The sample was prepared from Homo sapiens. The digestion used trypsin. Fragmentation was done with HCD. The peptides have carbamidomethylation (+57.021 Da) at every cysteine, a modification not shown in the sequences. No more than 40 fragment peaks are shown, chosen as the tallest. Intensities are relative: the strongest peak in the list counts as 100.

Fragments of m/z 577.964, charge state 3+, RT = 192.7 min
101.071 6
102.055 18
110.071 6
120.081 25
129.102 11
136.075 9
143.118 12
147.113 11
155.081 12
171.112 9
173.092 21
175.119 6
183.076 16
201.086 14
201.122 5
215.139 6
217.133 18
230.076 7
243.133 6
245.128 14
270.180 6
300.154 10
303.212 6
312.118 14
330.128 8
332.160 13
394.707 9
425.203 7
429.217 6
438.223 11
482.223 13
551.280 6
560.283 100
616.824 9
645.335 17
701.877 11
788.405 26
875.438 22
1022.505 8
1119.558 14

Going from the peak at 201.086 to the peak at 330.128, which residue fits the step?
Gap of 129.042 observed, consistent with residue mass 129.043 for glutamate (E).

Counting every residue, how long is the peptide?
The peptide has 15 residues.

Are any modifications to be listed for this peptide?
No, nothing to report.

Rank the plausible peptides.
EAELGLPFSPLCDRK
Confidence: 99%

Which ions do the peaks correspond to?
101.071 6 ?
102.055 18 a1
110.071 6 ?
120.081 25 imm F
129.102 11 y1-H2O
136.075 9 ?
143.118 12 internal LG-CO
147.113 11 y1
155.081 12 ?
171.112 9 internal LG
173.092 21 a2
175.119 6 ?
183.076 16 b2-H2O
201.086 14 b2
201.122 5 ?
215.139 6 internal EL-CO
217.133 18 internal PF-CO
230.076 7 ?
243.133 6 internal EL
245.128 14 internal PF
270.180 6 ?
300.154 10 internal ELG
303.212 6 y2
312.118 14 b3-H2O
330.128 8 b3
332.160 13 internal PFS
394.707 9 y6++
425.203 7 b4-H2O
429.217 6 y7-H2O++
438.223 11 y7++
482.223 13 b5-H2O
551.280 6 y9-H2O++
560.283 100 y9++
616.824 9 y10++
645.335 17 y11++
701.877 11 y12++
788.405 26 y6
875.438 22 y7
1022.505 8 y8
1119.558 14 y9

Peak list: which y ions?
y1, y2, y6, y7, y8, y9, y10, y11 and y12.